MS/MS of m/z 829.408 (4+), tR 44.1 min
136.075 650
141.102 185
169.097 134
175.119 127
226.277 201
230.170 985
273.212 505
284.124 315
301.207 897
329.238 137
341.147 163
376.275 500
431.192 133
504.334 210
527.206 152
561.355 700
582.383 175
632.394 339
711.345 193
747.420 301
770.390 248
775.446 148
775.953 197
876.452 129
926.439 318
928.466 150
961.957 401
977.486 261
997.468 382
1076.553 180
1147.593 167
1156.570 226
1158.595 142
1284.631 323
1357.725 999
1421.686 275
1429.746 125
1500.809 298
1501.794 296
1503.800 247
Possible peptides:
* (tmt)-VYYDGTVEQHPFGEAAYPADGADAGQK(tmt) | 99%
Modified residues: a TMT 6/10/11-plex tag on the N-terminus and a TMT 6/10/11-plex tag on K27 | Calculated monoisotopic mass: 3313.5933 Da | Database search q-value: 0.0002 | Source protein: UPF0669 protein C6orf120 (C6orf120, Q7Z4R8) | Species: Homo sapiens | Observed mass: 3313.603 Da
Fragment assignments:
  376.28 y1
  504.33 y2
  561.36 y3
  632.39 y4
  747.42 y5
  1158.60 y10
  329.24 b1
  770.39 b4
  928.47 b6
  1156.57 b8
  1284.63 b9
  1421.69 b10
  711.35 b10++
  926.44 b14++
  961.96 b15++
  997.47 b16++
  141.10 int(PA-CO)
  169.10 int(PA)
  284.12 int(PAD)
  341.15 int(PADG)
  431.19 int(PFGE)
  527.21 int(PADGAD)
  136.08 immonium Y
  230.17 intact tag

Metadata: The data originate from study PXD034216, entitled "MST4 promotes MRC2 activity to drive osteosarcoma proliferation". Sample source (organism): Homo sapiens. Sample conditions: strain: SaOS-2; material: osteosarcoma cells; tmt mix: MST4 overexpression and empty vector control, three replicates each. Proteolysis: trypsin. Instrument: Orbitrap Fusion, HCD.